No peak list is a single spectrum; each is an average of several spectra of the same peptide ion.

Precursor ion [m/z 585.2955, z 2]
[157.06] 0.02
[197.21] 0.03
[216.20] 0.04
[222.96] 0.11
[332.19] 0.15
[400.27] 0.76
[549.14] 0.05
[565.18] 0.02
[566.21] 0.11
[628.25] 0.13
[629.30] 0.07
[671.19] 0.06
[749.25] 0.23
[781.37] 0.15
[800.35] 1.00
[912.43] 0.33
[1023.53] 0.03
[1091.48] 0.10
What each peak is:
- 400.27: y(7)++
- 912.43: y(8)+
- 216.20: y(2)-H2O+
- 781.37: y(7)-H2O+
First choice: EQIPFSSFSK (90%)
Bond coverage: 2 of 9

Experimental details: The sample under study is from Zea mays. Ion dissociation was performed by HCD. Expect fragment mass errors of up to 0.5 m/z.